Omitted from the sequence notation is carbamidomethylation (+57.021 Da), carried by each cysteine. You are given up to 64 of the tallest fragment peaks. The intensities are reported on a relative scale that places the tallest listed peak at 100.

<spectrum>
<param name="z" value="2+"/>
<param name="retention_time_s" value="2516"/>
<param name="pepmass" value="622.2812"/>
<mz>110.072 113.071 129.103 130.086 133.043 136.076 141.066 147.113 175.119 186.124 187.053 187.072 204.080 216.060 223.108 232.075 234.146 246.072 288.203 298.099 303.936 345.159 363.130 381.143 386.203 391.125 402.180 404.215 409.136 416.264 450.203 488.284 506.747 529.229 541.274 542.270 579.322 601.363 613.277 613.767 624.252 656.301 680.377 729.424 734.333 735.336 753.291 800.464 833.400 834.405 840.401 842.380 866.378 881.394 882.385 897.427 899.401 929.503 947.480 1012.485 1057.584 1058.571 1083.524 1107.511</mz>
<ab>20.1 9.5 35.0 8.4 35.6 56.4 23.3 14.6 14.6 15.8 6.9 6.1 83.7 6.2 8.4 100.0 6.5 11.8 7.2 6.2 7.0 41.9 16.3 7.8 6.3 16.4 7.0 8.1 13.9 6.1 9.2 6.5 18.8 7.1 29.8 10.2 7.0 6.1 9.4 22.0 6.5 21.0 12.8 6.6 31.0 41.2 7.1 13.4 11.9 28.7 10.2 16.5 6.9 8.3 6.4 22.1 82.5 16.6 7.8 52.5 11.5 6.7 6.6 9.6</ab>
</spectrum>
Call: CALGWDHQEK, very strong, 99%
Molecular formula: C53H78N16O17S; Calculated mass: 1242.5452 Da; Precursor error: +2.2 ppm; Share of listed intensity explained: 55%; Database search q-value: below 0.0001; Protein match: Src substrate cortactin (Cttn, Q60598); Protein positions: 246-255; Neutral mass: 1242.548 Da; Order taken from the database: Q8-E9
Matched peaks:
110.07 immonium H
129.10 y1-H2O
130.09 y1-NH3
133.04 a1
147.11 y1
204.08 a2
232.08 b2
345.16 b3
386.20 y3-H2O
402.18 b4
404.22 y3
450.20 y7²⁺
506.75 y8²⁺
541.27 y4
542.27 y9²⁺
613.28 prec-H2O²⁺
613.77 prec-NH3²⁺
656.30 y5
842.38 y6
881.39 y7-H2O
899.40 y7
1012.49 y8
1083.52 y9
Probably mixed in: GKQEAQLLAER/2 at m/z 621.84, with y1 175.12, b2 186.12, y4 488.28, y5 601.36, y6 729.42, y7 800.46, y8 929.50

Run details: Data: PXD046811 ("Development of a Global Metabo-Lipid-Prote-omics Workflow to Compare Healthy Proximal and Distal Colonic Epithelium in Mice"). The sample is from Mus musculus. The sample: genotype: wild type; health: healthy. Cleaved with trypsin. The fragmentation method was HCD, and the measurements were made on Q Exactive HF-X.